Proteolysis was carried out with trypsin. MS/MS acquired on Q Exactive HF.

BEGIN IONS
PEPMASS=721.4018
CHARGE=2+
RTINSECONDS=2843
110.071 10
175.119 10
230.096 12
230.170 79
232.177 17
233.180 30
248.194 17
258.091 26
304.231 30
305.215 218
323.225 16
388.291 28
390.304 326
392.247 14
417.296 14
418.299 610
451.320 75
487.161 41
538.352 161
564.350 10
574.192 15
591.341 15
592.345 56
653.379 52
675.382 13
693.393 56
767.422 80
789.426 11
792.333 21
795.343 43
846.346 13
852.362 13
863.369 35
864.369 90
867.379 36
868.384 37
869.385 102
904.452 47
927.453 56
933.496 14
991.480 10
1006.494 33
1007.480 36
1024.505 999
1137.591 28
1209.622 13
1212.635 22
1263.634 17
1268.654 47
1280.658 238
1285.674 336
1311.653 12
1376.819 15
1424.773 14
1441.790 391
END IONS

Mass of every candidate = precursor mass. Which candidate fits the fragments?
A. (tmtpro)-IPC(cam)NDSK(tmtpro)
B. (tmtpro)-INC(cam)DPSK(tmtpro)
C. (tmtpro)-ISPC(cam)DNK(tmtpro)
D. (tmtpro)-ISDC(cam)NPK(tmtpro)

A.

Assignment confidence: 99%
Assigned peaks:
451.320	y1
538.352	y2
653.379	y3
767.422	y4
927.453	y5
1024.505	y6
418.299	b1
675.382	b3
789.426	b4
904.452	b5
991.480	b6
1006.494	y6-H2O
1007.480	y6-NH3
390.304	a1
1441.790	p
230.096	internal PC(cam)-CO
258.091	internal PC(cam)
487.161	internal PC(cam)ND
574.192	internal PC(cam)NDS
305.215	intact tag